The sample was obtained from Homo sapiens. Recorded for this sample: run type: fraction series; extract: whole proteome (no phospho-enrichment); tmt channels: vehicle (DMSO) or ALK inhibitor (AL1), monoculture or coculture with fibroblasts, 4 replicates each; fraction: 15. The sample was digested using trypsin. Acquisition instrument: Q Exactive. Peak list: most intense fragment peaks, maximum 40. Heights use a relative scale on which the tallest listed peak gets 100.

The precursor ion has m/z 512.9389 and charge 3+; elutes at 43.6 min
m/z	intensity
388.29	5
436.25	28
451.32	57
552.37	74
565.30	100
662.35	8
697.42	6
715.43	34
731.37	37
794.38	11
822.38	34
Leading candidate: (tmtpro)-MEPC(cam)YTK(tmtpro)
P(correct): 99%
Modified residues: a TMTpro tag on the N-terminus, carbamidomethylation on C4 and a TMTpro tag on K7
Formula: C55[13C]14H111N11[15N]4O19S2
Calculated monoisotopic mass: 1535.7973 Da
Error: -1.6 ppm
Bond coverage: 6 of 6
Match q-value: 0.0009
Source protein: Protein Niban 1 (NIBAN1, Q9BZQ8)
Protein positions: 406-412
Neutral mass: 1535.795 Da
Residues whose order the peaks leave open: none
Interpreted peaks:
* 451.32 = y_1
* 552.37 = y_2
* 715.43 = y_3
* 436.25 = b_1
* 565.30 = b_2
* 662.35 = b_3
* 822.38 = b_4
* 697.42 = y_3-H2O
* 794.38 = a_4